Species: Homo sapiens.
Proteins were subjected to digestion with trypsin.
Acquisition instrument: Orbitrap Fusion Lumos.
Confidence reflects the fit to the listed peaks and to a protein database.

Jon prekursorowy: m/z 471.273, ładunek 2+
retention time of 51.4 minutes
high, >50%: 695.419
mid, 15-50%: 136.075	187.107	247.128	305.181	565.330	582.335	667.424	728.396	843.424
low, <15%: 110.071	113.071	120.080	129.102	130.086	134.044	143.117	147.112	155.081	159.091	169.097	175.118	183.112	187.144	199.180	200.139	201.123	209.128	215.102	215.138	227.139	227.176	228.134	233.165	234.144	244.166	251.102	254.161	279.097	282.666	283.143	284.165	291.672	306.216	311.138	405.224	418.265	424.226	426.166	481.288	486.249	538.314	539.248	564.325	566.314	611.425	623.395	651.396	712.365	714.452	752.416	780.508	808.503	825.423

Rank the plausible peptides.
RPQVTLLD
Estimated confidence: 95%

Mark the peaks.
y1 134.04, y2 247.13, b2 254.16, b4 481.29, b5 582.34, b5(2+) 291.67, b6 695.42, b7 808.50, b5-H2O 564.33, b5-H2O(2+) 282.67, a6 667.42, a7 780.51

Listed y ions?
y1 and y2.

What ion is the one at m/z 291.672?
You are looking at b5(2+) at m/z 291.672, which corresponds to the first 5 residues (RPQVT), charge 2+.

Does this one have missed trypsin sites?
Count: 0.